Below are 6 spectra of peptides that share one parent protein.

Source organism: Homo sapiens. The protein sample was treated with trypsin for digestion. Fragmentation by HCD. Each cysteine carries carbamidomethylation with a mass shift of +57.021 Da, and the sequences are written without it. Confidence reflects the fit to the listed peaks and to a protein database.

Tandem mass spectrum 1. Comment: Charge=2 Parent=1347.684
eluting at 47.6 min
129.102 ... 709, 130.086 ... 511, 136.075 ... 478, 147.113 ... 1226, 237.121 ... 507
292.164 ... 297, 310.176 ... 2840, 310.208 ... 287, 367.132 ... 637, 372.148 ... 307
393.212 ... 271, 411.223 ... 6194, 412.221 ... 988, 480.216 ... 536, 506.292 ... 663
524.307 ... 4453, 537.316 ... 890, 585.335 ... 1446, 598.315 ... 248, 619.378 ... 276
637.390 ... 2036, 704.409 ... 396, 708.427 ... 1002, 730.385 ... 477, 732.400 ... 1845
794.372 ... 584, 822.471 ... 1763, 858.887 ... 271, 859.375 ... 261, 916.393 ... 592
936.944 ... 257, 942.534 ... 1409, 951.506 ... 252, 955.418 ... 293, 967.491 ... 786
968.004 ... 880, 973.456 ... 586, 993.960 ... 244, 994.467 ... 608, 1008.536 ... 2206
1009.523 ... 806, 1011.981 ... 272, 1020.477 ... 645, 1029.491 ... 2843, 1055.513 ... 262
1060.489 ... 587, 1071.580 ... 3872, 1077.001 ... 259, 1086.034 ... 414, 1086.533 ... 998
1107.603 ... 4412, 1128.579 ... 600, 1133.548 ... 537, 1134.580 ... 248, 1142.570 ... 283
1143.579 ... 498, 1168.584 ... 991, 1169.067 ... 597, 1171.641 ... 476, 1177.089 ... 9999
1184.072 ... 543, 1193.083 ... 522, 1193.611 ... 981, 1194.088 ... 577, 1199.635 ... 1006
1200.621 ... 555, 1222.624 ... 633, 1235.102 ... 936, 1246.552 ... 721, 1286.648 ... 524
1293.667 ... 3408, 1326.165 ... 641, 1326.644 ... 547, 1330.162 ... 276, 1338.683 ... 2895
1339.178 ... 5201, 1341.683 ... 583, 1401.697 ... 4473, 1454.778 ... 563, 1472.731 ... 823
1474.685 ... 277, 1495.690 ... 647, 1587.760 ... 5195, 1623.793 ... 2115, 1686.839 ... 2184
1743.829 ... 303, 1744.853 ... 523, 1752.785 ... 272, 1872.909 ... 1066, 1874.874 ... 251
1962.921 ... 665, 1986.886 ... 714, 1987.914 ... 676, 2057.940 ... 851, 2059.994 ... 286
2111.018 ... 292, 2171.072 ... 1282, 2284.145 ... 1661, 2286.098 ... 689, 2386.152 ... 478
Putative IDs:
1. LLDSRFPLEGASDADVGENALLTYK - 99%
Assignments: 129.102 (y1-H2O), 130.086 (y1-NH3), 136.075 (immonium Y), 147.113 (y1), 292.164 (y2-H2O), 310.176 (y2), 372.148 (internal-GENA), 393.212 (y3-H2O), 411.223 (y3), 506.292 (y4-H2O), 524.307 (y4), 585.335 (b5), 619.378 (y5-H2O), 637.390 (y5), 704.409 (a6), 708.427 (y6), 732.400 (b6), 794.372 (b15++), 822.471 (y7), 936.944 (b18++), 942.534 (b8), 951.506 (y8), 973.456 (y19-NH3++), 993.960 (b19++), 1008.536 (y9), 1020.477 (b20-H2O++), 1029.491 (b20++), 1055.513 (y20++), 1071.580 (b9), 1086.034 (b21++), 1086.533 (b21++ iso1), 1107.603 (y10), 1142.570 (b22++), 1168.584 (y22-NH3++), 1171.641 (a11), 1177.089 (y22++), 1184.072 (b23-H2O++), 1193.083 (b23++), 1199.635 (b11), 1222.624 (y11), 1293.667 (y12), 1338.683 (precursor-H2O++), 1339.178 (precursor-NH3++), 1401.697 (b13), 1472.731 (b14), 1587.760 (b15), 1623.793 (y16), 1686.839 (b16), 1743.829 (b17), 1872.909 (b18), 2057.940 (b20), 2171.072 (b21), 2284.145 (b22)

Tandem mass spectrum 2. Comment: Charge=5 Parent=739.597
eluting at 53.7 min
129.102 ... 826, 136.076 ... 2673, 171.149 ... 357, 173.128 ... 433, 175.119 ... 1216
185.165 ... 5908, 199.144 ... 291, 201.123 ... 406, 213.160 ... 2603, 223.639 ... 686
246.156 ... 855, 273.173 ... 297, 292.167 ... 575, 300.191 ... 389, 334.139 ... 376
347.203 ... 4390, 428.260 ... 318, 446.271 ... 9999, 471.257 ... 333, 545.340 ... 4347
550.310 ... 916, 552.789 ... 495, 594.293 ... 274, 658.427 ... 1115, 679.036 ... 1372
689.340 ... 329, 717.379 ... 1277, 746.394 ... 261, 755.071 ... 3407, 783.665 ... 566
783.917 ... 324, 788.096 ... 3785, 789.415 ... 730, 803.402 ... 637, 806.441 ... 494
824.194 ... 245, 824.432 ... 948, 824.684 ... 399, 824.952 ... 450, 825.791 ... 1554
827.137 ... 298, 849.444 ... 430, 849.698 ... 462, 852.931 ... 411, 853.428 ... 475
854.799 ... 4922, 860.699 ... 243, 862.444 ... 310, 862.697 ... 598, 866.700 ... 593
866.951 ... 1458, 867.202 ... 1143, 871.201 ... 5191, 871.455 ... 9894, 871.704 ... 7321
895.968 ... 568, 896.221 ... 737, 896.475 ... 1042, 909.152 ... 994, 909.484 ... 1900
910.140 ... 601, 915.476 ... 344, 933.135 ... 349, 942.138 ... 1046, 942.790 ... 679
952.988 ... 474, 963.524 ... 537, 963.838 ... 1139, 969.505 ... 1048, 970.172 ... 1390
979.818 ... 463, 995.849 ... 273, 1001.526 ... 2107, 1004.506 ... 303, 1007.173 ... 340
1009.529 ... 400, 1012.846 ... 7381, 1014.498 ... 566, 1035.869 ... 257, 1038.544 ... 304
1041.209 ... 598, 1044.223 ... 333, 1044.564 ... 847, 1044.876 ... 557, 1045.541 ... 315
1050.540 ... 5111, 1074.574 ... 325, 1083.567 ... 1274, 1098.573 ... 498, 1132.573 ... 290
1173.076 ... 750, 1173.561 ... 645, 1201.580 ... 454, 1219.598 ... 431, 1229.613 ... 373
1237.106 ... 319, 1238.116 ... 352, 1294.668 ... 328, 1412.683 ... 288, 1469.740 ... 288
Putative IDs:
1. LVSTYKNYYSLVLDSALDRERVSAYELVVTAR - 99%
Assignments: 136.076 (immonium Y), 171.149 (internal-VV-CO), 173.128 (internal-SL-CO), 175.119 (y1), 185.165 (a2), 199.144 (internal-VV), 201.123 (internal-SL), 213.160 (b2), 223.639 (y4++), 246.156 (y2), 273.173 (y5++), 292.167 (internal-YK), 300.191 (b3), 347.203 (y3), 428.260 (y4-H2O), 446.271 (y4), 545.340 (y5), 550.310 (y14+++), 658.427 (y6), 679.036 (y18+++), 717.379 (y19+++), 755.071 (y20+++), 788.096 (y21+++), 789.415 (b7-NH3), 806.441 (b7), 824.952 (y14++), 825.791 (y22+++), 854.799 (y23+++), 909.152 (y24+++), 909.484 (y24+++ iso1), 915.476 (b24+++), 969.505 (b8), 1001.526 (y26+++), 1009.529 (y18-NH3++), 1012.846 (b26+++), 1044.223 (y27+++), 1044.564 (y27+++ iso1), 1050.540 (b27+++), 1083.567 (b28+++), 1098.573 (y28+++), 1132.573 (b9), 1201.580 (b10-H2O), 1219.598 (b10)

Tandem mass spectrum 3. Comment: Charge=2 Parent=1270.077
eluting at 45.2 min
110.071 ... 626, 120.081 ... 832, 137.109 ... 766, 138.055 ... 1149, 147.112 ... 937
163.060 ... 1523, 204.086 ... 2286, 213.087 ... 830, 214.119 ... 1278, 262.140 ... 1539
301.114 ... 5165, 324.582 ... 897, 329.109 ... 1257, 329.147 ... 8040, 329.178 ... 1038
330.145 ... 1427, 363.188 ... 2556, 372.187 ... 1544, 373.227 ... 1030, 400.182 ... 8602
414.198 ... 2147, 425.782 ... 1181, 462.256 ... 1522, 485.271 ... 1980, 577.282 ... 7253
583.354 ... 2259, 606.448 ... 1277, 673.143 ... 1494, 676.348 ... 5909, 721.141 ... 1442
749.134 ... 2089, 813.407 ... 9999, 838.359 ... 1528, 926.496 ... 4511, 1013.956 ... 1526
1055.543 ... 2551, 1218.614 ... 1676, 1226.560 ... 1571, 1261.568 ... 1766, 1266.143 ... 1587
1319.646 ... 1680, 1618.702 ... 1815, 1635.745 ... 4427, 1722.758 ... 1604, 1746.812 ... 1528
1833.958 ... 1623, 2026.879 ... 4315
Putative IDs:
1. VNDAIDFEDSNTYEIHVDVTDK - 99%
Assignments: 110.071 (immonium H), 120.081 (immonium F), 147.112 (y1), 214.119 (b2), 262.140 (y2), 301.114 (internal-NDA), 329.147 (b3), 363.188 (y3), 372.187 (a4), 400.182 (b4), 414.198 (internal-NDAI), 462.256 (y4), 577.282 (y5), 676.348 (y6), 813.407 (y7), 926.496 (y8), 1013.956 (y17++), 1055.543 (y9), 1218.614 (y10), 1261.568 (precursor-NH3++), 1319.646 (y11), 1618.702 (y14-NH3), 1635.745 (y14), 2026.879 (y17)

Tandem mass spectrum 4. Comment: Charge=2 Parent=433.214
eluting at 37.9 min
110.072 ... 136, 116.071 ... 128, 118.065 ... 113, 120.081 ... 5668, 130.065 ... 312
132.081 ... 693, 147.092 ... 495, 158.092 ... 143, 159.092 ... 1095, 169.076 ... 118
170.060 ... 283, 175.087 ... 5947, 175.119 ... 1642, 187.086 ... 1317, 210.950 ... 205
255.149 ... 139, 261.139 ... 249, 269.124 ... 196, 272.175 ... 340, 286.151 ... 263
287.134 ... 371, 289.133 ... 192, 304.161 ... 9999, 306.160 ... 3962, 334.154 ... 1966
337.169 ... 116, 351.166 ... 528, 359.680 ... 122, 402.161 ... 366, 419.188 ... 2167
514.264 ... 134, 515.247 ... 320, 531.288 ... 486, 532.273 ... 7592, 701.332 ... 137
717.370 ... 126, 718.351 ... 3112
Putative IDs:
1. FWIN(deam)ER - 99%
Assignments: 120.081 (immonium F), 158.092 (y1-NH3), 159.092 (immonium W), 175.119 (y1), 286.151 (y2-H2O), 287.134 (y2-NH3), 304.161 (y2), 306.160 (a2), 334.154 (b2), 351.166 (y5-NH3++), 359.680 (y5++), 402.161 (y3-NH3), 419.188 (y3), 514.264 (y4-H2O), 515.247 (y4-NH3), 532.273 (y4), 718.351 (y5)

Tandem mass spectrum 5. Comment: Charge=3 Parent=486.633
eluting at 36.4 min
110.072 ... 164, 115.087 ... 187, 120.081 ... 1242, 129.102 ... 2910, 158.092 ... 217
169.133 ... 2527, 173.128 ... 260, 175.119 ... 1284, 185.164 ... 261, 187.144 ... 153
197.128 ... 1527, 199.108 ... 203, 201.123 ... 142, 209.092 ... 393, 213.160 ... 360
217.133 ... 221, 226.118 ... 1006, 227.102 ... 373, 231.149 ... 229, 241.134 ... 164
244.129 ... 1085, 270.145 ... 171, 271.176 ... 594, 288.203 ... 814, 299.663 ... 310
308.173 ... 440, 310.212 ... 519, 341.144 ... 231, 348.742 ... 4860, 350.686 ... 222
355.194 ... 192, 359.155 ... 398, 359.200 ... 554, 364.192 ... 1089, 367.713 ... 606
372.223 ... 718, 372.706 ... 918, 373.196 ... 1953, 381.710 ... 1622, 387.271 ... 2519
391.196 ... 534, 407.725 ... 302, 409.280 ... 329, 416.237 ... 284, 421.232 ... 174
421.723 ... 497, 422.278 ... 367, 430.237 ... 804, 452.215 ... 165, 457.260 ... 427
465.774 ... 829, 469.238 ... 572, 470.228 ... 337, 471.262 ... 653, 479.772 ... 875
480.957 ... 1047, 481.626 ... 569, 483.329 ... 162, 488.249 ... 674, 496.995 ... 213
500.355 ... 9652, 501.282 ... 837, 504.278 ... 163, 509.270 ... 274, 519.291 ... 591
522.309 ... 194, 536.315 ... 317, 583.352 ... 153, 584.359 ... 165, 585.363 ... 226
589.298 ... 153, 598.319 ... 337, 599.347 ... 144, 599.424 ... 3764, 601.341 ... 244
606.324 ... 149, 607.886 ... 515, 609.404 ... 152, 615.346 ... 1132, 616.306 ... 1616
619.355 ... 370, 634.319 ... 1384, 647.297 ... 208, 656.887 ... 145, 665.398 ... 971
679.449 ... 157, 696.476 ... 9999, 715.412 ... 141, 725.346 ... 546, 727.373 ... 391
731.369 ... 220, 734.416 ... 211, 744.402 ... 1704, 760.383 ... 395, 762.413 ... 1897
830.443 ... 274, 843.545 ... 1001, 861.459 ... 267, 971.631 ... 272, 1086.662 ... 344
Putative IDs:
1. KDKDKFPVLVLR - 99%
Assignments: 120.081 (immonium F), 158.092 (y1-NH3), 169.133 (internal-PV-CO), 175.119 (y1), 185.164 (internal-VL-CO), 197.128 (internal-PV), 213.160 (internal-VL), 226.118 (b2-H2O), 227.102 (b2-NH3), 244.129 (b2), 271.176 (y2-NH3), 288.203 (y2), 299.663 (b5-NH3++), 308.173 (b5++), 310.212 (internal-PVL), 348.742 (y6++), 355.194 (b3-NH3), 359.155 (internal-DKD), 372.223 (b3), 372.706 (b6-H2O++), 373.196 (b6-NH3++), 381.710 (b6++), 387.271 (y3), 391.196 (internal-DKF), 409.280 (internal-PVLV), 421.232 (b7-H2O++), 421.723 (b7-NH3++), 422.278 (y7++), 430.237 (b7++), 469.238 (b4-H2O), 470.228 (b4-NH3), 471.262 (b8-NH3++), 479.772 (b8++), 480.957 (precursor-NH3+++), 483.329 (y4-NH3), 488.249 (internal-DKFP), 500.355 (y4), 519.291 (internal-KDKF), 536.315 (b9++), 598.319 (b5-NH3), 599.424 (y5), 607.886 (y10++), 615.346 (b5), 656.887 (y11-NH3++), 665.398 (y11++), 679.449 (y6-NH3), 696.476 (y6), 734.416 (a6), 744.402 (b6-H2O), 762.413 (b6), 843.545 (y7), 971.631 (y8), 1086.662 (y9)

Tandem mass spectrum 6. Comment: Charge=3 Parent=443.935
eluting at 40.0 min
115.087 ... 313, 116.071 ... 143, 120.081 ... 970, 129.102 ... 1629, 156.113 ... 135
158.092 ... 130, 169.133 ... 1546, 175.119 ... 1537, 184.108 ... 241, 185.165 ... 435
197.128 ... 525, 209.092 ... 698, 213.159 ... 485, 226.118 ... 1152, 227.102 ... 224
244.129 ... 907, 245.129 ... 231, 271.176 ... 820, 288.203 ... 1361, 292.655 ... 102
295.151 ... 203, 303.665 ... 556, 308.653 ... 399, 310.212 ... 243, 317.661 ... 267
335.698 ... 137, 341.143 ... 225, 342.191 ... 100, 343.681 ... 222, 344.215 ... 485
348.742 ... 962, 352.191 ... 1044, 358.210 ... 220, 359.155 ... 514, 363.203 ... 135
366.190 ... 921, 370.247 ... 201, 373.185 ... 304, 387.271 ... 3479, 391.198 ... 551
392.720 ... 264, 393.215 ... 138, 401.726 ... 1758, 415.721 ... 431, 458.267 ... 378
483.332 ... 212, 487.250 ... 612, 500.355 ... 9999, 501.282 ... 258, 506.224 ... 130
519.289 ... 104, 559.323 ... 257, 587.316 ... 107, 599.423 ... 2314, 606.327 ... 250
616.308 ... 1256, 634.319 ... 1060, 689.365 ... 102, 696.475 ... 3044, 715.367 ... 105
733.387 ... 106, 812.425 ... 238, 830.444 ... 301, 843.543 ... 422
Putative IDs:
1. DKDKFPVLVLR - 98%
Assignments: 120.081 (immonium F), 158.092 (y1-NH3), 169.133 (internal-PV-CO), 175.119 (y1), 185.165 (internal-VL-CO), 197.128 (internal-PV), 213.159 (internal-VL), 226.118 (b2-H2O), 227.102 (b2-NH3), 244.129 (b2), 245.129 (internal-FP), 271.176 (y2-NH3), 288.203 (y2), 310.212 (internal-PVL), 317.661 (b5++), 341.143 (b3-H2O), 348.742 (y6++), 359.155 (b3), 366.190 (b6++), 370.247 (y3-NH3), 387.271 (y3), 391.198 (internal-DKF), 415.721 (b7++), 483.332 (y4-NH3), 487.250 (b4), 500.355 (y4), 519.289 (internal-KDKF), 599.423 (y5), 606.327 (a5), 616.308 (b5-H2O), 634.319 (b5), 696.475 (y6), 812.425 (b7-H2O), 830.444 (b7), 843.543 (y7)

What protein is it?
Protocadherin alpha-10 (PCDHA10, Q9Y5I2).

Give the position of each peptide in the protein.
LLDSRFPLEGASDADVGENALLTYK (146-170), KDKDKFPVLVLR (185-196), DKDKFPVLVLR (186-196), FWINER (292-297), VNDAIDFEDSNTYEIHVDVTDK (303-324), LVSTYKNYYSLVLDSALDRERVSAYELVVTAR (396-427).

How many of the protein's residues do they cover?
Coverage = 97/948 residues = 10%.